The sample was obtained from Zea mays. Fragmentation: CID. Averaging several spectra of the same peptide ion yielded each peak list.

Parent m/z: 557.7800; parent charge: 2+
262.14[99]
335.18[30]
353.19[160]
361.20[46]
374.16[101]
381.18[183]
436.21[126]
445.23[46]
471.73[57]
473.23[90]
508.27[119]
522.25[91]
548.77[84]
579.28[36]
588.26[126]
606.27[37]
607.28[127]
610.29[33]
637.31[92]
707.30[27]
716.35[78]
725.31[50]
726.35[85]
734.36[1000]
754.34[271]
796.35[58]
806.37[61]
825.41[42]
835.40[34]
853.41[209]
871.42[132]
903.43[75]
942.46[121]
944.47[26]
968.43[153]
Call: ATAHPEFVDK
ID confidence: firm, 99%
Modifications: none; Calculated monoisotopic mass: 1113.5455 Da; Explained intensity: 89%; Bond coverage: 9 of 9
Peak identities: 262.14 is y2, 361.20 is y3, 508.27 is y4, 637.31 is y5, 734.36 is y6, 871.42 is y7, 436.21 is y7(2+), 942.46 is y8, 471.73 is y8(2+), 522.25 is y9(2+), 381.18 is b4, 607.28 is b6, 754.34 is b7, 853.41 is b8, 968.43 is b9, 716.35 is y6-H2O, 835.40 is b8-H2O, 353.19 is a4, 579.28 is a6, 726.35 is a7, 825.41 is a8, 548.77 is precursor-H2O(2+), 374.16 is int PEF, 473.23 is int PEFV, 588.26 is int PEFVD